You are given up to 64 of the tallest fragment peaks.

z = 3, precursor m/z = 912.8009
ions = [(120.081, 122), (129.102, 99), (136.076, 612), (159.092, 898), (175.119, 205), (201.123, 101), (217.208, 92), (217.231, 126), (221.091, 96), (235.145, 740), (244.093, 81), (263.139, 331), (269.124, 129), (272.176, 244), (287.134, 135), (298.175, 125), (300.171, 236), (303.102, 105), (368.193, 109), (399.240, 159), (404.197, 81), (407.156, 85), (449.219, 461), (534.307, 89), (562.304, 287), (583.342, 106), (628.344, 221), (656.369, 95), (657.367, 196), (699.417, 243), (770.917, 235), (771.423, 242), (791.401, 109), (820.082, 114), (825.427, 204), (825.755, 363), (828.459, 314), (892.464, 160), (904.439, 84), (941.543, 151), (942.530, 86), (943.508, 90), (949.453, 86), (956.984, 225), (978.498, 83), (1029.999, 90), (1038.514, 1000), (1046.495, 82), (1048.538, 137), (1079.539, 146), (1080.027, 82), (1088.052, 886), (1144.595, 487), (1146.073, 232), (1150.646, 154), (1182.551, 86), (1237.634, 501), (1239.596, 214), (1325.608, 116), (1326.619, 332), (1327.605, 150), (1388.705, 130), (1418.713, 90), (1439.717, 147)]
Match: YVWLVYEQDRPLKCDEPILSNR [firm, 99%]
PTMs: none
Mass error: +2.5 ppm
Share of listed intensity explained: 68%
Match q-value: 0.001
Protein match: Phosphatidylethanolamine-binding protein 1 (PEBP1, P30086)
Taxon: Homo sapiens
Observed mass: 2735.381 Da
Annotation:
- y_17 2+, 1038.514
- W immonium, 159.092
- y_18 2+, 1088.052
- a_2, 235.145
- Y immonium, 136.076
- y_20 2+, 1237.634
- y_19 2+, 1144.595
- b_3, 449.219
- y_20 3+ iso1, 825.755
- b_2, 263.139
- y_7, 828.459
- b_4, 562.304
- int WL-CO, 272.176
- y_6, 699.417
- y_13 2+ iso1, 771.423
- int WL, 300.171
- y_13 2+, 770.917
- y_16 2+, 956.984
- y_1, 175.119
- y_20 3+, 825.427
- y_15 2+, 892.464
- int VWL, 399.240
- y_18-NH3 2+, 1079.539
- int LS, 201.123
- y_17-NH3 2+, 1029.999
- a_4, 534.307
- y_9, 1046.495
- int QD, 244.093

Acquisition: The sample was sourced from Homo sapiens. Conditions of this sample: material: brain tissue; clinical group: idiopathic Parkinson's disease. Protease for the digest: trypsin. Run on Q Exactive HF, fragmented with HCD.